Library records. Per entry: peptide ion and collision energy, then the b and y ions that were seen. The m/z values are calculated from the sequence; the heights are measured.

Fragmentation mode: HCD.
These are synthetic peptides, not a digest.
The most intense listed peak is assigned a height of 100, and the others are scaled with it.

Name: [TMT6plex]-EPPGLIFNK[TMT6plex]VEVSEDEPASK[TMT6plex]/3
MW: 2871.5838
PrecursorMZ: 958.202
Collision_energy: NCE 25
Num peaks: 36
359.213 100 b1
376.276 11 y1
456.266 8 b2
463.308 7 y2
534.345 1 y3
610.340 1 b4
631.398 38 y4
723.424 3 b5
727.942 10 b9++
760.440 36 y5
777.476 17 b10++
836.508 3 b6
841.998 28 b11++
875.467 10 y6
888.493 3 y12++
891.532 29 b12++
935.048 7 b13++
945.515 6 y13++
983.576 1 b7
999.569 12 b14++
1004.510 6 y7
1019.049 6 y14++
1057.083 48 b15++
1075.591 4 y15++
1091.542 17 y8
1097.619 2 b8
1121.604 31 b16++
1132.133 2 y16++
1160.644 3 y17++
1190.610 9 y9
1205.649 2 b18++
1209.170 7 y18++
1249.165 8 b19++
1257.696 74 y19++
1319.653 8 y10
1418.721 3 y11

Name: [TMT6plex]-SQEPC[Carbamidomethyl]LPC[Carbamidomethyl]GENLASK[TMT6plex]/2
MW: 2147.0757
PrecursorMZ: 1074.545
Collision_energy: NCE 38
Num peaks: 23
317.202 33 b1
376.276 35 y1
445.261 50 b2
463.308 48 y2
534.345 38 y3
574.303 100 b3
602.813 5 y9++
647.429 14 y4
761.472 18 y5
831.387 42 b5
890.514 4 y6
944.471 32 b6
947.536 11 y7
1107.567 5 y8
1201.554 2 b8
1204.619 48 y9
1258.576 1 b9
1317.703 5 y10
1387.618 2 b10
1477.734 1 y11
1501.661 3 b11
1574.787 10 y12
1685.782 1 b13

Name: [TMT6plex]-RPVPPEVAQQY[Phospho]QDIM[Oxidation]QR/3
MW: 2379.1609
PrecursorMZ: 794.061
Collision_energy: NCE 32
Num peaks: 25
175.119 47 y1
291.700 18 b3++
303.178 25 y2
340.226 25 b4++
386.271 30 b1
388.753 15 b5++
450.213 30 y3
453.274 100 b6++
502.808 82 b7++
538.327 83 b8++
563.297 38 y4
582.393 64 b3
602.356 83 b9++
666.385 50 b10++
678.324 18 y5
787.900 17 b11++
806.383 24 y6
851.929 9 b12++
899.895 18 y14++
905.541 43 b6
909.443 23 b13++
1004.609 22 b7
1049.412 23 y7
1075.646 30 b8
1203.705 10 b9

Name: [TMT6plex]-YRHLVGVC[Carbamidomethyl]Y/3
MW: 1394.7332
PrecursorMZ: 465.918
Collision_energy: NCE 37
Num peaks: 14
182.081 19 y1
342.112 5 y2
343.700 8 b3++
400.242 14 b4++
449.777 15 b5++
478.287 100 b6++
527.822 19 b7++
549.335 6 b2
607.837 2 b8++
686.394 3 b3
799.478 3 b4
898.546 1 b5
955.568 11 b6
1054.636 1 b7

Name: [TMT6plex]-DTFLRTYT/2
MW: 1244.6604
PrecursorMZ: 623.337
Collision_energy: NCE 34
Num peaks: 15
120.066 5 y1
283.129 5 y2
345.197 100 b1
400.719 13 y6++
431.753 18 b5++
446.245 6 b2
451.243 2 y7++
482.277 8 b6++
540.278 2 y4
563.808 12 b7++
593.313 15 b3
653.362 2 y5
706.397 8 b4
800.430 7 y6
901.478 41 y7

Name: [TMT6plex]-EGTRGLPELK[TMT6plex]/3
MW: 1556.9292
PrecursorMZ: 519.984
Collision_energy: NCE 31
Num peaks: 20
337.195 44 b4++
358.231 92 y4++
359.213 12 b1
365.706 15 b5++
376.276 44 y1
414.773 3 y5++
416.234 3 b2
422.248 29 b6++
470.774 4 b7++
489.360 69 y2
517.282 6 b3
535.296 66 b8++
591.838 15 b9++
600.369 33 y9++
618.402 26 y3
715.455 100 y4
843.489 4 b6
885.561 20 y6
1069.584 4 b8
1182.668 2 b9

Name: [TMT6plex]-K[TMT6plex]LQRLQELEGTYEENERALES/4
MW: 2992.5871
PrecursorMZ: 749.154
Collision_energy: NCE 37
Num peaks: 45
106.050 45 y1
235.092 9 y2
294.218 8 b1++
328.895 6 b4+++
348.177 2 y3
350.760 3 b2++
366.590 2 b5+++
409.276 6 b6+++
414.789 4 b3++
452.291 61 b7+++
489.985 33 b8+++
492.840 10 b4++
532.999 95 b9+++
549.382 5 b5++
552.007 100 b10+++
575.315 29 y5
585.689 92 b11+++
587.428 5 b1
613.411 12 b6++
640.044 14 b12+++
677.932 60 b7++
683.058 34 b13+++
704.357 22 y6
734.474 29 b8++
764.086 4 b15+++
798.995 71 b9++
807.100 3 b16+++
818.400 56 y7
827.506 95 b10++
859.134 32 b17+++
878.030 94 b11++
882.813 23 b18+++
920.508 18 b19+++
947.443 68 y8
959.562 19 b12++
963.522 16 b20+++
1005.469 3 y17++
1024.083 18 b13++
1076.485 53 y9
1088.604 5 b14++
1204.090 2 y20++
1210.147 2 b16++
1239.549 22 y10
1340.596 3 y11
1397.618 5 y12

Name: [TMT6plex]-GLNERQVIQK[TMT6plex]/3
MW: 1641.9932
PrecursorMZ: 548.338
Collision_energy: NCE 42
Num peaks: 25
252.671 3 y2++
287.192 31 b1
309.213 3 y3++
376.276 94 y1
400.235 48 b5++
400.276 33 b2
464.264 19 b6++
500.827 27 y6++
504.334 100 y2
513.798 20 b7++
514.319 63 b3
565.348 4 y7++
570.340 13 b8++
617.418 65 y3
622.370 6 y8++
634.370 13 b9++
643.361 74 b4
678.912 4 y9++
716.487 24 y4
799.462 7 b5
844.545 15 y5
927.521 2 b6
1026.589 3 b7
1139.673 4 b8
1267.732 2 b9

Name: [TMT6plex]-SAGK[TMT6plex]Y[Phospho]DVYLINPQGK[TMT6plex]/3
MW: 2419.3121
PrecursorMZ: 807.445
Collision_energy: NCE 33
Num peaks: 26
317.202 4 b1
329.708 28 y4++
376.276 15 y1
386.729 7 y5++
388.239 5 b2
401.763 2 b4++
433.297 21 y2
561.356 10 y3
580.791 54 b6++
630.326 23 b7++
658.409 89 y4
711.857 73 b8++
768.399 100 b9++
772.451 51 y5
824.941 52 b10++
881.963 70 b11++
885.536 20 y6
998.620 9 y7
1017.047 4 y13++
1052.566 4 y14++
1160.575 2 b6
1161.683 5 y8
1260.751 10 y9
1422.707 3 b8
1535.791 4 b9
1648.875 4 b10

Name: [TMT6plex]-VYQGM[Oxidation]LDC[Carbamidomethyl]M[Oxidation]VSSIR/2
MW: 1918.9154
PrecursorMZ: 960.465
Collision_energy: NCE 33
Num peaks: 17
175.119 41 y1
288.203 8 y2
329.239 100 b1
375.235 10 y3
462.267 14 y4
492.302 46 b2
561.336 9 y5
620.361 40 b3
677.382 14 b4
824.417 9 b5
868.402 25 y7
937.501 5 b6
983.428 4 y8
1052.528 14 b7
1096.513 3 y9
1212.559 4 b8
1359.594 2 b9

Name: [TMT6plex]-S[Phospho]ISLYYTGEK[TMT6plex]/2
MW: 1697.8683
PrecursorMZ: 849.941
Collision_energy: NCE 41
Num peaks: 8
376.276 100 y1
397.169 50 b1
505.318 20 y2
562.340 62 y3
663.387 48 y4
826.451 25 y5
989.514 16 y6
1189.630 4 y8

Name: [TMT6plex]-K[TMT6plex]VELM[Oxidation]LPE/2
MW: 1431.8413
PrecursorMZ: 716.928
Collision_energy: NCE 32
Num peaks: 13
148.060 1 y1
245.113 94 y2
358.197 8 y3
464.815 25 b4++
538.333 100 b5++
587.428 6 b1
594.875 49 b6++
643.401 3 b7++
686.497 4 b2
815.539 7 b3
928.623 10 b4
1075.659 13 b5
1188.743 8 b6

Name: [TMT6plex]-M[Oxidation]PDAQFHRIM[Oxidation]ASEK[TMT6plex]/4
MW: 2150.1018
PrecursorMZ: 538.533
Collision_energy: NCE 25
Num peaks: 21
376.276 31 y1
377.206 12 b1
406.227 19 y8+++
455.250 19 y9+++
496.914 12 b10+++
497.936 6 y10+++
505.318 19 y2
520.594 6 b11+++
521.615 100 y11+++
540.308 19 y7++
549.604 12 b12+++
589.285 56 b3
592.350 12 y3
592.618 6 b13+++
608.837 81 y8++
660.322 25 b4
663.387 6 y4
682.371 94 y9++
746.401 19 y10++
781.919 6 y11++
788.381 25 b5